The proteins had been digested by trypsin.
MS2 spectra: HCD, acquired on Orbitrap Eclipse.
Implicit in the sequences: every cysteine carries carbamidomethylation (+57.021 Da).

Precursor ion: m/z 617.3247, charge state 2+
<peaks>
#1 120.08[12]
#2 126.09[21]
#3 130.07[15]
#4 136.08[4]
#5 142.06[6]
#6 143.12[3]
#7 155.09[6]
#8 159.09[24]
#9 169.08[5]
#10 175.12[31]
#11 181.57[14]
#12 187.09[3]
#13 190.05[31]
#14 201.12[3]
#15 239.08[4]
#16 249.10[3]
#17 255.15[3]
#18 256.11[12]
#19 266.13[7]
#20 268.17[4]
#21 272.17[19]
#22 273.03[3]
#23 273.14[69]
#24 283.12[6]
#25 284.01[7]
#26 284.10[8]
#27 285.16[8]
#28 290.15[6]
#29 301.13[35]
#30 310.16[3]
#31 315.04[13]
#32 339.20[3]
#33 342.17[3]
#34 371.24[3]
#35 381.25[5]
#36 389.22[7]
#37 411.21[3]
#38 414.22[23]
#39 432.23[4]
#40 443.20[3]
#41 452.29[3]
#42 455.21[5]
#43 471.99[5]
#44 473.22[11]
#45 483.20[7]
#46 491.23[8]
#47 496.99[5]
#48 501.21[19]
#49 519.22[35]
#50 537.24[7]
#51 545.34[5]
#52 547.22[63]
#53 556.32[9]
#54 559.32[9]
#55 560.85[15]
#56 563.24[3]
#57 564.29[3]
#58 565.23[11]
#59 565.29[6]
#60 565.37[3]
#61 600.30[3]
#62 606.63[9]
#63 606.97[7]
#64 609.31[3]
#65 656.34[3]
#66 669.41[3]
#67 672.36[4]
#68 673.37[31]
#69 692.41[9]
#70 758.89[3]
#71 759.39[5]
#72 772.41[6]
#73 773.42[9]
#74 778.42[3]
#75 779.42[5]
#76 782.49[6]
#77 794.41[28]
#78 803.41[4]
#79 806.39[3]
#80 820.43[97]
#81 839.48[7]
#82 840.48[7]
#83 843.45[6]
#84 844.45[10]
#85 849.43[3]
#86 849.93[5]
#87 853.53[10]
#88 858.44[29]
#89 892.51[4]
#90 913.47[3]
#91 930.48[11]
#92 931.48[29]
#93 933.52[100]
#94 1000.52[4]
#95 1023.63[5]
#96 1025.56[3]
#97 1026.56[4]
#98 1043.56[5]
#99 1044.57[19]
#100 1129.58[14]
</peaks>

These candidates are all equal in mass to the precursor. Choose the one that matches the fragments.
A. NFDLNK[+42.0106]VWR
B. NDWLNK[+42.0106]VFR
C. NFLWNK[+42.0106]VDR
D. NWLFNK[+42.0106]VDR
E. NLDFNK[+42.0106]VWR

Option D.

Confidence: very high, 99%
Peak labels: [(175.12, "y1"), (290.15, "y2"), (389.22, "y3"), (559.32, "y4"), (673.37, "y5"), (820.43, "y6"), (933.52, "y7"), (301.13, "b2"), (414.22, "b3"), (656.34, "y5-17"), (803.41, "y6-17"), (283.12, "b2-18"), (284.10, "b2-17"), (273.14, "a2"), (432.23, "int FNK[+42.0106]"), (120.08, "immonium F"), (126.09, "immonium K(ac)-17"), (143.12, "immonium K(ac)"), (159.09, "immonium W")]